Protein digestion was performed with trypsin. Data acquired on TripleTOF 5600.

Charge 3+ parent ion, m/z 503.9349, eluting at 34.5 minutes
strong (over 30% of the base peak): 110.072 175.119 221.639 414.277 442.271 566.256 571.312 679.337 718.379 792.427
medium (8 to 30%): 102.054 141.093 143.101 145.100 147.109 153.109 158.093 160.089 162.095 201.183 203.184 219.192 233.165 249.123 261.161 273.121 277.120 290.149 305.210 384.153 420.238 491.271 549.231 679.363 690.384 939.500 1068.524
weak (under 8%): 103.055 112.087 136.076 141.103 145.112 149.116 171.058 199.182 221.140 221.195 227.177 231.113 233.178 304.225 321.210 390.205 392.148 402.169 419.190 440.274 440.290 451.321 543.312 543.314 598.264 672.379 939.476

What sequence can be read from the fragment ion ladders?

The precursor is at m/z 503.9349, its charge is 3+, and its neutral mass is 1508.783 Da.

Reading the y ions from the C-terminus, with water plus a proton (19.018) as the start:
y1 175.119: +156.101 = R
y2 290.149: +115.030 = D
y3 419.190: +129.041 = E
y4 566.256: +147.066 = F
y5 679.337: +113.081 = L/I
y6 792.427: +113.090 = L/I
y7 939.500: +147.073 = F
y8 1068.524: +129.024 = E
What remains between the final y ion and the whole peptide (MH+)? 441.27 = H with the terminal +304.21

b ions read from the N-terminal end; the starting point is a proton (1.007):
b1 442.271: +441.264 = H with the terminal +304.21
b2 571.312: +129.041 = E
b3 718.379: +147.067 = F

The match is (itraq8)-HEFLIFEDR (calculated mass 1508.793 Da). The steps do not tell L from I, so the letters chosen there are not shown by the ladders.

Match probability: 0.99
Explained peaks:
110.072 imm H
571.312 b2
566.256 y4
175.119 y1
679.337 y5
442.271 b1
718.379 b3
414.277 a1
221.639 b1(2+)
792.427 y6
290.149 y2
249.123 int. EF-CO
305.210 intact tag
273.121 y2-NH3
158.093 y1-NH3
233.165 int. FL-CO
277.120 int. EF
261.161 int. FL
939.500 y7
549.231 y4-NH3
1068.524 y8
102.054 imm E
690.384 a3
543.314 a2
419.190 y3
112.087 imm R-NH3
227.177 int. LI
402.169 y3-NH3
199.182 int. LI-CO